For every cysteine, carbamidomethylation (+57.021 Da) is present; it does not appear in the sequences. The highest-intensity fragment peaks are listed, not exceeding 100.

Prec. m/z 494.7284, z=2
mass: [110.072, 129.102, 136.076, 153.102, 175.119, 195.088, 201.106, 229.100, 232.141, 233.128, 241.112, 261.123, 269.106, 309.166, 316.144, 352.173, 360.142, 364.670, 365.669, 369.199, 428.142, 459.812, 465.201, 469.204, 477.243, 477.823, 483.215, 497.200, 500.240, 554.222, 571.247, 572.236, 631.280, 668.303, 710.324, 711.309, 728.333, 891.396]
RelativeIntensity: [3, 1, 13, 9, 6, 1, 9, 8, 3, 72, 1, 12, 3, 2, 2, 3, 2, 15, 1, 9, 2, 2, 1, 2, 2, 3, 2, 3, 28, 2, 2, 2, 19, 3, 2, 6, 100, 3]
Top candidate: PYPMMHGR - 0.99
Error: +0.4 ppm
Backbone bonds with an ion: 7 of 7
From protein: UPF0461 protein C5orf24 (C5orf24, Q7Z6I8)
Residues the ladder does not order: none
Interpreted peaks: y6 (728.33); a2 (233.13); y4 (500.24); y5 (631.28); y6(2+) (364.67); Y immonium (136.08); b2 (261.12); y3 (369.20); internal-PM-28 (201.11); internal-PM (229.10); y6-17 (711.31); y1 (175.12); y7 (891.40); internal-MH (269.11); y2 (232.14); internal-PMMH (497.20); y3-17 (352.17); H immonium (110.07); internal-PMMHG (554.22); y4-17 (483.22); internal-PMM (360.14); y5(2+) (316.14); internal-HG (195.09); internal-MH-28 (241.11)

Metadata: The biological source of the sample is Homo sapiens. Fragmentation | HCD.